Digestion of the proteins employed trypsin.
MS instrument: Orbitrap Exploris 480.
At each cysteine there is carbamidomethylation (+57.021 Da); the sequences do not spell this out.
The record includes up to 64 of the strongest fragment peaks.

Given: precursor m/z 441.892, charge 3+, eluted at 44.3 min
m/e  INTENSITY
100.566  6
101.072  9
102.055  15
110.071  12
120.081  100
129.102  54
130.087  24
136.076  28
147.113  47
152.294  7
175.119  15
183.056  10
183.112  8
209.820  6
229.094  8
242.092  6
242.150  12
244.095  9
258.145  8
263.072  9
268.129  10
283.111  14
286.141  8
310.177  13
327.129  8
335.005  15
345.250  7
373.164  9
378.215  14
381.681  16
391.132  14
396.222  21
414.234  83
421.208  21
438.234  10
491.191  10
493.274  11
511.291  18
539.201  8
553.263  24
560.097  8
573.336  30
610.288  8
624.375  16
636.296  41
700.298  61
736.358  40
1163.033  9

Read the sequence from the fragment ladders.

Precursor m/z 441.892 at 3+ works out to 1322.654 Da neutral mass.

In the y series, reading runs from the C-terminus and begins at water plus a proton (19.018):
y1 147.113: +128.095 = K
y2 310.177: +163.064 = Y
y3 438.234: +128.057 = Q
y4 553.263: +115.029 = D
y5 700.298: +147.035 = M(+15.99)
Final y -> MH+: 623.36 = an open gap

We read the b series from the N-terminus, starting from a proton (1.007):
b(n) 414.234: +413.227 = an open gap
b(n) 511.291: +97.057 = P
b(n) 624.375: +113.084 = L/I

Result: [413.227 Da]PLM[Oxidation]DQYK, incomplete where a mass is shown. Each L may be isoleucine.

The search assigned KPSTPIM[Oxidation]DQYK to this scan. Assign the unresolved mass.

- KPST: calculated 413.227, observed 413.227
The whole peptide comes to 1322.654 Da, against 1322.654 measured.

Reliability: high, 99%
Fragment annotation:
- y1, 147.113
- y2, 310.177
- y3, 438.234
- y4, 553.263
- y5, 700.298
- b4, 414.234
- b5, 511.291
- b6, 624.375
- y1-18, 129.102
- y1-17, 130.087
- y3-17, 421.208
- y4-18(2+), 268.129
- y5-64, 636.296
- b4-18, 396.222
- b5-18, 493.274
- internal-DQ, 244.095
- internal-M[Oxidation]D, 263.072
- internal-PST, 286.141
- internal-M[Oxidation]DQ, 391.132
- imm(Q), 101.072
- imm(Y), 136.076